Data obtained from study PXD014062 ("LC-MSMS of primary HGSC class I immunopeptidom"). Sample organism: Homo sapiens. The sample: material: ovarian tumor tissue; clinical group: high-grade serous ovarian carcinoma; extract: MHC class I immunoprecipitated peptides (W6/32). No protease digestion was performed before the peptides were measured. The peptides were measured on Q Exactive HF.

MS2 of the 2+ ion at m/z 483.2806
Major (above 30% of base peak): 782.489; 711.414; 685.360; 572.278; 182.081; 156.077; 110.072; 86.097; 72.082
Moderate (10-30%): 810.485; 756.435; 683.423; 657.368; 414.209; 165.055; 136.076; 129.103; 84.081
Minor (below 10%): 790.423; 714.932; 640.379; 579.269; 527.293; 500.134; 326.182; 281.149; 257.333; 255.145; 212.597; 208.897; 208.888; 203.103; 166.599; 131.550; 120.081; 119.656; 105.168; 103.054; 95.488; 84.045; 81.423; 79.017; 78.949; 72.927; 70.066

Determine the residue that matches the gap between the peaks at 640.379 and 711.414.
The residue mass of alanine (A) is 71.037, which matches the gap of 71.035.

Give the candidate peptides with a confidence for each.
RAADLLAVH, probability 99%

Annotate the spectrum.
immonium V 72.08 | immonium L/I 86.10 | immonium H 110.07 | y1 156.08 | y2 255.15 | y3 326.18 | b4 414.21 | b5 527.29 | b6 640.38 | a7 683.42 | b7 711.41 | a8 782.49 | b8 810.49

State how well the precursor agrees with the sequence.
Using the theoretical m/z of 483.2800, one obtains an error of +1.3 ppm.

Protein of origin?
Biorientation of chromosomes in cell division protein 1-like 1 (BOD1L1, Q8NFC6), residues 1626 to 1634.

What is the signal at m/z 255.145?
m/z 255.145 is due to y2, that is, the last 2 residues (VH), charge 1+.